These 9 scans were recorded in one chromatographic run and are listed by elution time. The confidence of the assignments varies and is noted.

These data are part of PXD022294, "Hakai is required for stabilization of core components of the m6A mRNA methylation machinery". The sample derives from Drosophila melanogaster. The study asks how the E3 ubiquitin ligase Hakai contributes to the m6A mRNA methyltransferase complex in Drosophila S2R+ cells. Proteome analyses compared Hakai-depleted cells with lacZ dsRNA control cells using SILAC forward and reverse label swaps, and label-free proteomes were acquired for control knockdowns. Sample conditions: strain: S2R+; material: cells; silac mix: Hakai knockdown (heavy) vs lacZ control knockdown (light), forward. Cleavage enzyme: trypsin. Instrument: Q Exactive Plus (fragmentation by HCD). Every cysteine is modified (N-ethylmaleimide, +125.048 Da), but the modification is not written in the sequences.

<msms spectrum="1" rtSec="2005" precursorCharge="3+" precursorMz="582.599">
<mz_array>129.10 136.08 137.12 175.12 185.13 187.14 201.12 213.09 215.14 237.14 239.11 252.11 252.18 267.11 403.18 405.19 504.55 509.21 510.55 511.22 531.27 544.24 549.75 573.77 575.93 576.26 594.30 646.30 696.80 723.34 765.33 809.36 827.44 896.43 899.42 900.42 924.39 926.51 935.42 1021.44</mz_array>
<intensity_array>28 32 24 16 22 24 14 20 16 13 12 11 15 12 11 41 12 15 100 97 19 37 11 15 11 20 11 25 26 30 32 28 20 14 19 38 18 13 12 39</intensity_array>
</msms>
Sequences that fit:
  LTHNQEPDYDKCR at M+2: very strong
Modifications: only the fixed ones
Explained intensity: 74%
Backbone bonds with an ion: 11 of 12
Protein's organism: Drosophila melanogaster
Order not shown by the fragments: N4-Q5
Marked peaks:
510.55 → y11^3
511.22 → y7^2
405.19 → y5^2
1021.44 → y7
544.24 → y12^3
136.08 → Y immonium
765.33 → y11^2
723.34 → b6
809.36 → y5
696.80 → y10^2
646.30 → y4
187.14 → a2
576.26 → parent-NH3^3
213.09 → int. PD
531.27 → y3
924.39 → y6
215.14 → b2
175.12 → y1
509.21 → int. HNQE
935.42 → b8
239.11 → int. TH
575.93 → parent-H2O^3
252.11 → int. HN
549.75 → b9^2
594.30 → b5
403.18 → y2

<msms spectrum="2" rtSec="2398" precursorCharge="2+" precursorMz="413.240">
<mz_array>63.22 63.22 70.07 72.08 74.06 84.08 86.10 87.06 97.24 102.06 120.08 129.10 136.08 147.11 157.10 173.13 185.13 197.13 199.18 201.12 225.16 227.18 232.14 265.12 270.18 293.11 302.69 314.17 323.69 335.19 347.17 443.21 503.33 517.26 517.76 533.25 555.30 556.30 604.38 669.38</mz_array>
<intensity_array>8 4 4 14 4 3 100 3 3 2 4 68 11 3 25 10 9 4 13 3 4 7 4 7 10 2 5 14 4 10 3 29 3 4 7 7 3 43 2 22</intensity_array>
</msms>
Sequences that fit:
  GVILEER[Label:13C(6)15N(4)]: very strong
Modifications: a heavy SILAC label on R7
Explained intensity: 76%
Backbone bonds with an ion: 5 of 6
Protein's organism: Drosophila melanogaster
Order not shown by the fragments: G1-V2
Marked peaks:
86.10 → L/I immonium
129.10 → a2
556.30 → y4
443.21 → y3
157.10 → b2
669.38 → y5
314.17 → y2
72.08 → V immonium
199.18 → int. IL-CO
270.18 → b3
335.19 → y5^2
185.13 → y1
227.18 → int. IL
102.06 → E immonium

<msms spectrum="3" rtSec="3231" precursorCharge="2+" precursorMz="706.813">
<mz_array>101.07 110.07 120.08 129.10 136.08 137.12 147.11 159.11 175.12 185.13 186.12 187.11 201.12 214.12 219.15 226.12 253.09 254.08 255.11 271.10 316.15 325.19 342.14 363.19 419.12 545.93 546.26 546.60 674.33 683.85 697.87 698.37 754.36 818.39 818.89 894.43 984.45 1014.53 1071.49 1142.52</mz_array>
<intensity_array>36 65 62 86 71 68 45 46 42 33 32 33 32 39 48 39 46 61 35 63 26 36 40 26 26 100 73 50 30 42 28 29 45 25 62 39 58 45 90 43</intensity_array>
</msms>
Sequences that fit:
  [Acetyl]-NNASTEYDLTDK: moderate
Marked peaks:
1071.49 → y9
129.10 → y1-H2O
136.08 → Y immonium
271.10 → b2
254.08 → b2-NH3
984.45 → y8
253.09 → b2-H2O
754.36 → y6
147.11 → y1
1142.52 → y10
342.14 → b3
363.19 → y3

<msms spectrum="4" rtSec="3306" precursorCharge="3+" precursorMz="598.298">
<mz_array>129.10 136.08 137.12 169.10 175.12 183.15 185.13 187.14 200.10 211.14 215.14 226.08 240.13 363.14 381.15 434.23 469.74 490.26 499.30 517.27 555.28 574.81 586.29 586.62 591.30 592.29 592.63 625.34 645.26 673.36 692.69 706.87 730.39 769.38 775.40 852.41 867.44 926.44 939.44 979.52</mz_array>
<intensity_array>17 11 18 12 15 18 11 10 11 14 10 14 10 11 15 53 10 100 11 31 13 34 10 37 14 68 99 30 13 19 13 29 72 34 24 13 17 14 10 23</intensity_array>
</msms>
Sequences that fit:
  [Acetyl]-SNHYTPLAHGSSPLNR: moderate
Marked peaks:
592.63 → parent-NH3^3
730.39 → y7
592.29 → parent-H2O^3
434.23 → y8^2
574.81 → y11^2
517.27 → y14^3
625.34 → y12^2
706.87 → y13^2
775.40 → y14^2
673.36 → y6
183.15 → int. PL-CO
867.44 → y8
381.15 → b3
175.12 → y1
211.14 → int. PL
926.44 → b8
226.08 → b2-H2O
555.28 → y15^3
645.26 → b5
499.30 → y4
136.08 → Y immonium
363.14 → b3-H2O
185.13 → int. LA
469.74 → y9^2

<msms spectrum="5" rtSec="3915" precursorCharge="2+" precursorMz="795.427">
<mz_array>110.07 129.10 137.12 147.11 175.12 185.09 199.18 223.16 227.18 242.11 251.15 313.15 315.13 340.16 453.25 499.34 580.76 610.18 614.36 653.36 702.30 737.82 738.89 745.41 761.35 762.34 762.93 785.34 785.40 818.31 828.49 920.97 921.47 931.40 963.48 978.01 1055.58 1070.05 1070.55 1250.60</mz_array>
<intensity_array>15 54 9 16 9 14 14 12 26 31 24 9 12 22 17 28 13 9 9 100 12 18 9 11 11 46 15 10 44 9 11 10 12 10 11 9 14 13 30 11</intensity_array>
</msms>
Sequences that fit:
  INGM[Oxidation]DTLTIDPVRK at M+1: moderate
Marked peaks:
129.10 → y1-H2O
762.34 → b7 isotope
499.34 → y4
147.11 → y1
762.93 → parent-CH4SO^2
761.35 → b7
828.49 → y7
614.36 → y5

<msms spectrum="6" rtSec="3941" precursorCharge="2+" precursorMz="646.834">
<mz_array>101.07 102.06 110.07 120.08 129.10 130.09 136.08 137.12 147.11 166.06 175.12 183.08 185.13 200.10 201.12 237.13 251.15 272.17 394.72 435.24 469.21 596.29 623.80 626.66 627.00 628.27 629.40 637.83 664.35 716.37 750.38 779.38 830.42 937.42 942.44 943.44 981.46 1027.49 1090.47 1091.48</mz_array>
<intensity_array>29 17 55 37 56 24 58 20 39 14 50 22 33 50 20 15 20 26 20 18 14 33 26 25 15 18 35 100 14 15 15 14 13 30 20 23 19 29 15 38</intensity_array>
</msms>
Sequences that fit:
  [Acetyl]-LRDTTNVFER: very weak
Marked peaks:
637.83 → parent-H2O^2
175.12 → y1
120.08 → F immonium
981.46 → y8
102.06 → E immonium
664.35 → y5

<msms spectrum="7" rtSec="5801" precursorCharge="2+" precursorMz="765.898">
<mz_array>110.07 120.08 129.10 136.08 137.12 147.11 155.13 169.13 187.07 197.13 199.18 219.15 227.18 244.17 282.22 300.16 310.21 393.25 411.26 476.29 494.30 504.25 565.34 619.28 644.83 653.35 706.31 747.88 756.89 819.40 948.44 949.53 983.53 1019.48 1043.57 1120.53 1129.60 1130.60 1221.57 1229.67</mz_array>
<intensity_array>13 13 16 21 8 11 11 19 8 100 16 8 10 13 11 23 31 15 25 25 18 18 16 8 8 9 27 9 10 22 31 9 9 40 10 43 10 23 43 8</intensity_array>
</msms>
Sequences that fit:
  VFTEANFLSSHLR[Label:13C(6)15N(4)]: weak
  VPLTPSQFMSPAQK: very weak
Marked peaks for the first candidate:
120.08 → F immonium
110.07 → H immonium
756.89 → parent-H2O^2
983.53 → y8
219.15 → a2

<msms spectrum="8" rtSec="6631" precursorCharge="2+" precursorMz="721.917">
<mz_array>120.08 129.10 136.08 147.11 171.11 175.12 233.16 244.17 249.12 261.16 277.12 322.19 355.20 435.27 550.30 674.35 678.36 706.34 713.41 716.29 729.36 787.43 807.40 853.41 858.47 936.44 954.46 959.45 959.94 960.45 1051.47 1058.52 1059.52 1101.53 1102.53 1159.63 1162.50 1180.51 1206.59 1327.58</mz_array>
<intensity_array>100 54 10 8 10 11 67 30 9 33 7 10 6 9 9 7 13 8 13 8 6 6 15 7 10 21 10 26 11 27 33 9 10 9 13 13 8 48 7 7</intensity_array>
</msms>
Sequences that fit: unknown

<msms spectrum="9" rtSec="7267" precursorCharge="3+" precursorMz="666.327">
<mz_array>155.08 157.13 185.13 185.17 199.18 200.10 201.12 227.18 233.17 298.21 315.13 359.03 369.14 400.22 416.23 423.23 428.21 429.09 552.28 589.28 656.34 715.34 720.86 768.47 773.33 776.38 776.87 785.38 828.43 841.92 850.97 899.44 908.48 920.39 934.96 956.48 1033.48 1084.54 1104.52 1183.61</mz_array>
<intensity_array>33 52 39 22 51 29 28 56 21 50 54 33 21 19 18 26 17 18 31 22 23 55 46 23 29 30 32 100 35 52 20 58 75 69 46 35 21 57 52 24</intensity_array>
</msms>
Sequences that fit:
  GAADIEEQVQQLYEHTR[Label:13C(6)15N(4)]: very strong
Modifications: a heavy SILAC label on R17
Explained intensity: 53%
Backbone bonds with an ion: 14 of 16
Protein's organism: Drosophila melanogaster
Order not shown by the fragments: G1-A2, H15-T16
Marked peaks:
785.38 → y12^2
899.44 → y14^2
1084.54 → y8
715.34 → y5
315.13 → b4
841.92 → y13^2
934.96 → y15^2
720.86 → y11^2
185.13 → y1
828.43 → y6
956.48 → y7
776.87 → y12-NH3^2
552.28 → y4
776.38 → y12-H2O^2
200.10 → b3
423.23 → y3
1183.61 → y9
656.34 → y10^2
400.22 → a5
428.21 → b5